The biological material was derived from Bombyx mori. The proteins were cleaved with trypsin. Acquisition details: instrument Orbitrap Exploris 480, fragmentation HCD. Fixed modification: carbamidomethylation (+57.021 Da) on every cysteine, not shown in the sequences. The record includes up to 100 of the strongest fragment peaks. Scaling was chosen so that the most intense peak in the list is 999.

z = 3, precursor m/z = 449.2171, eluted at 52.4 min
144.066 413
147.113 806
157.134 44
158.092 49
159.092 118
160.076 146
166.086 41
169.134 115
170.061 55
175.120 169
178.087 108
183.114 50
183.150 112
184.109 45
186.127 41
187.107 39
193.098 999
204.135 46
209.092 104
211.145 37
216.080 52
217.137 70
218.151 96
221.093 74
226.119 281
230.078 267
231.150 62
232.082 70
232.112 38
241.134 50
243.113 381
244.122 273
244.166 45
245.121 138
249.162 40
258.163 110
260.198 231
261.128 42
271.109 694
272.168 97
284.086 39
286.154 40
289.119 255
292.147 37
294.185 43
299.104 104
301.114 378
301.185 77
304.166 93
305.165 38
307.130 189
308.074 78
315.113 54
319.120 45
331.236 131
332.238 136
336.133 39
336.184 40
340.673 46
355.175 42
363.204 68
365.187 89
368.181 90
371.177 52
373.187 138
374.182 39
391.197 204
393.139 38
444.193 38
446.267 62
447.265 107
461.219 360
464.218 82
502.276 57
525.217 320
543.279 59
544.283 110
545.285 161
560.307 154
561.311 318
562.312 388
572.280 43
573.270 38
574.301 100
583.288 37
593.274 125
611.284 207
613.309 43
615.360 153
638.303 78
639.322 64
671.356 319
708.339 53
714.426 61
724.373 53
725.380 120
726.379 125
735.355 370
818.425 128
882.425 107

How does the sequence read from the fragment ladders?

From precursor m/z 449.2171 and charge 3+, the neutral mass comes to 1344.629 Da.

y ions: C-terminus first, starting mass water plus a proton (19.018):
y1 147.113: +128.095 = K
y2 218.151: +71.038 = A
y3 365.187: +147.036 = M(+15.99)
y4 525.217: +160.030 = C(+57.02)
y5 638.303: +113.086 = L/I
y6 735.355: +97.052 = P
y7 882.425: +147.070 = F
From the end of the y ladder to the whole peptide (MH+): 463.21 = an unread stretch

The b series goes from the N-terminus, and its starting value is a proton (1.007):
b2 221.093: +220.086 = tentatively G + Y, order unknown
b4 464.218: +243.125 = tentatively D + K, or R + S, order unknown
b5 611.284: +147.066 = F
b6 708.339: +97.055 = P

Partial sequence: (220.086 Da)(243.125 Da)FPLCM[+15.9949]AK. Each L may be isoleucine.

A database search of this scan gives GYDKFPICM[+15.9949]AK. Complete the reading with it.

Gap 220.086 -> GY (220.085)
Gap 243.125 -> DK (243.122)
The peptide's calculated mass is 1344.621 Da.

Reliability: very strong, 99%
Assigned peaks: y1 (147.113) | a2 (193.098) | y2 (218.151) | b2 (221.093) | y6-CH4SO^2+ (336.184) | y3 (365.187) | y6^2+ (368.181) | internal-PIC (371.177) | internal-DKF (391.197) | y4-CH4SO (461.219) | b4 (464.218) | y4 (525.217) | y5-CH4SO (574.301) | a5 (583.288) | b5-H2O (593.274) | b5 (611.284) | y5 (638.303) | y6-CH4SO (671.356) | b6 (708.339) | y6 (735.355) | y7-CH4SO (818.425) | y7 (882.425)